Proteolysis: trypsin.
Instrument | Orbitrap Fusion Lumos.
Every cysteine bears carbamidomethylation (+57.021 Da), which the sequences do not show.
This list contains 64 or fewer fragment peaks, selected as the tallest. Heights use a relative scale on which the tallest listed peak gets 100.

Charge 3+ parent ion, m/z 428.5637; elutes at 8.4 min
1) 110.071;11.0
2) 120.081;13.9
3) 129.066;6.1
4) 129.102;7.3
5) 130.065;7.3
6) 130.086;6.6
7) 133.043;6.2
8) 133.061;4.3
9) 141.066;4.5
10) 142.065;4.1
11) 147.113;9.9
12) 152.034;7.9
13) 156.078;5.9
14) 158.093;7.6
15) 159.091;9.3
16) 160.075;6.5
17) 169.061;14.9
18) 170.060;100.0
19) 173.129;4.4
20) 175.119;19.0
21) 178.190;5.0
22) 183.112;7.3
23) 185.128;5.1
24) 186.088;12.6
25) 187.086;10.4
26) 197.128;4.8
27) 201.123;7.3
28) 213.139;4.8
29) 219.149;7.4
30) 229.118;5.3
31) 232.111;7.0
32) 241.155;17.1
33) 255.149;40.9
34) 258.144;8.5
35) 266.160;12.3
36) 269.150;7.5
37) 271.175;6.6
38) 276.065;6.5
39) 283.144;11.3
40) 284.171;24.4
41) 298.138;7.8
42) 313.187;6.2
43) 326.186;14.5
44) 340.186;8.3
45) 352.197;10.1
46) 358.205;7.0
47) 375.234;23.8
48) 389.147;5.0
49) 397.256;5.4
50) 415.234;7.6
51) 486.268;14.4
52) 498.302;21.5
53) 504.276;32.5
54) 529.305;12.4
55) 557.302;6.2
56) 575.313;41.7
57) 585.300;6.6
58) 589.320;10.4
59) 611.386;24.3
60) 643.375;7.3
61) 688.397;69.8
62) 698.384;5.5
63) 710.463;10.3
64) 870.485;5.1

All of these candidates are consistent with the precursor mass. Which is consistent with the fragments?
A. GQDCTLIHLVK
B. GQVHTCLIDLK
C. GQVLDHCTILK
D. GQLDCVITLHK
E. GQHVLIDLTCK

It is D, GQLDCVITLHK.

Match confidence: 99%
Ion assignments: 110.071 (Imm-H) | 129.102 (y1-H2O+) | 130.086 (y1-NH3+) | 133.043 (Imm-C(cam)) | 147.113 (y1+) | 158.093 (a2+) | 169.061 (b2-NH3+) | 186.088 (b2+) | 266.160 (y2-H2O+) | 271.175 (a3+) | 284.171 (y2+) | 397.256 (y3+) | 498.302 (y4+) | 611.386 (y5+) | 870.485 (y7+)